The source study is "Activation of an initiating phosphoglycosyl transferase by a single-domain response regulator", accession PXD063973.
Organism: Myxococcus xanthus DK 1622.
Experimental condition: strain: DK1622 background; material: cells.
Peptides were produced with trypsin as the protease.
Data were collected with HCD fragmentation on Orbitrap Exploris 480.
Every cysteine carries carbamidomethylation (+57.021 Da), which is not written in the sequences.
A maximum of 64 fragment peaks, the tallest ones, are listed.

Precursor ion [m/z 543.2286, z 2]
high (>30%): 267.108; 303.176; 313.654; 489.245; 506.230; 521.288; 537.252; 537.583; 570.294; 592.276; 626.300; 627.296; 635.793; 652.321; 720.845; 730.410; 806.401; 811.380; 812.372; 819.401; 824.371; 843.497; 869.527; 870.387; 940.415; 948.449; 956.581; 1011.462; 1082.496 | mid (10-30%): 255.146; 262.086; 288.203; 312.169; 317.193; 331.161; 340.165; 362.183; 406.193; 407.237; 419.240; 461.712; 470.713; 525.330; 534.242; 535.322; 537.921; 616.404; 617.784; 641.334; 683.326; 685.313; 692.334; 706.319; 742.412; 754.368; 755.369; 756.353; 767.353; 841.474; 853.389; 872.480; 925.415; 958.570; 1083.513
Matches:
* CTGDMGFAAR: 90%
Calculated mass: 1084.4430 Da | Precursor mass error: -0.3 ppm | Intensity explained: 12% | Backbone bonds with an ion: 6 of 9 | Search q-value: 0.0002 | Protein: Serine--tRNA ligase (serS, Q1DAZ4) | Taxon: Myxococcus xanthus | Measured neutral mass: 1084.443 Da | Termini: one end was not made by the enzyme
Marked peaks: 317.193 (y3); 521.288 (y5); 652.321 (y6); 767.353 (y7); 824.371 (y8); 925.415 (y9); 262.086 (b2)